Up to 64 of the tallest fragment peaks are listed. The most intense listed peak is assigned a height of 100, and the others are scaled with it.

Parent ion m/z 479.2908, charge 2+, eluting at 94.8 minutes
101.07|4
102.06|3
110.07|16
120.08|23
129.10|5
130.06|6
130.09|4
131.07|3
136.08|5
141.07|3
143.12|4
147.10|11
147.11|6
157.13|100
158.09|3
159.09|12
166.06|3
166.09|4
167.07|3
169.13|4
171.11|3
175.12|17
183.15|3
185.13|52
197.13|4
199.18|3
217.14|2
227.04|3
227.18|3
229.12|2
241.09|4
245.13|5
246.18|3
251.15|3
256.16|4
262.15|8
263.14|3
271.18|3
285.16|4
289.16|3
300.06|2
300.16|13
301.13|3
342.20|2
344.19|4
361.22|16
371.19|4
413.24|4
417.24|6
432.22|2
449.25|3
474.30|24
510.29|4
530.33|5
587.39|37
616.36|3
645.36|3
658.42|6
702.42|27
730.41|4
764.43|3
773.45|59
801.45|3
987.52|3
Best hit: ALADLLVSR
Estimated confidence: 0.99
Mods: none
Monoisotopic mass: 956.5655 Da
Error: +1.6 ppm
Explained intensity: 66%
Backbone bonds with an ion: 7 of 8
Protein: Uncharacterized protein (CHLRE_10g438500v5, A8IIT0)
Protein's organism: Chlamydomonas reinhardtii
Precursor neutral mass: 956.567 Da
Order not fixed by the main ion series: A1-L2
Identified fragments:
| m/z | ion |
|---|---|
| 175.12 | y1 |
| 262.15 | y2 |
| 361.22 | y3 |
| 474.30 | y4 |
| 587.39 | y5 |
| 702.42 | y6 |
| 773.45 | y7 |
| 185.13 | b2 |
| 256.16 | b3 |
| 371.19 | b4 |
| 158.09 | y1-NH3 |
| 245.13 | y2-NH3 |
| 344.19 | y3-NH3 |
| 157.13 | a2 |
| 199.18 | LL-CO internal |
| 227.18 | LL internal |
| 229.12 | DL internal |
| 300.16 | LAD internal |
| 342.20 | DLL internal |
| 413.24 | LADL internal |
Likely co-fragmented peptide: TPLHWAAELGNVK (3+), giving y1 147.11, y2 246.18, y4 417.24, b4 449.25, y5 530.33, y7 730.41, y8 801.45, y9 987.52

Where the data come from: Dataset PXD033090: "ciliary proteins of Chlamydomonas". The sample derives from Chlamydomonas reinhardtii. Conditions of this sample: strain: 21gr (CC-1690, mt+); genotype: wild type; material: cilia. Digestion enzyme: trypsin. Run on Q Exactive HF, fragmented with HCD.